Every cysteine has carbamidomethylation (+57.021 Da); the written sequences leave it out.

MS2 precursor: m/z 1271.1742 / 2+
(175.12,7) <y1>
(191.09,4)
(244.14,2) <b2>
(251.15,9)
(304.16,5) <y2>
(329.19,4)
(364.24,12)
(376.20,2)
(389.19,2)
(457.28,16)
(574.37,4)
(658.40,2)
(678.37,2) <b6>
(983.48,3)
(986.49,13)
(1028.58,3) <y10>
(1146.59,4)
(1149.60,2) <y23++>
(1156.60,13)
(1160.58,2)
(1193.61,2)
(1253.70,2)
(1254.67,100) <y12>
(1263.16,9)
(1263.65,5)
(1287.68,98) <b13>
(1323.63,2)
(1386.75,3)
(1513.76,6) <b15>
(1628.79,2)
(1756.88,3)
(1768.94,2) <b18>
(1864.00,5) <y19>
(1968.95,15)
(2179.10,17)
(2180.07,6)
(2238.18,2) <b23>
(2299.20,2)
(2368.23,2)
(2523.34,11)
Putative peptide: SRPLSHPALAAADPELAALVGAEER, probability 90%
Calculated mass: 2540.3347 Da; Intensity explained: 58%; Backbone bonds with an ion: 7 of 24; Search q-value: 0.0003; Organism: Streptomyces rimosus; Precursor neutral mass: 2540.334 Da; Residues the ladder does not order: S1-R2, P3-H6, P7-D13, P14-E15, L16-A18, L19-E23

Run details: Sampled organism(s): Streptomyces rimosus subsp. rimosus. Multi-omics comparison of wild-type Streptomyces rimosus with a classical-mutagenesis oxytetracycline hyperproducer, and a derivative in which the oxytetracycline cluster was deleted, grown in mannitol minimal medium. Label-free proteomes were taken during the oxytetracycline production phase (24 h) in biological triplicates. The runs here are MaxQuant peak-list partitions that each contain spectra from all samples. enzyme=trypsin. MS/MS acquired on Q Exactive HF. Processing: isotope clusters collapsed and converted to charge 1; other peaks left as measured.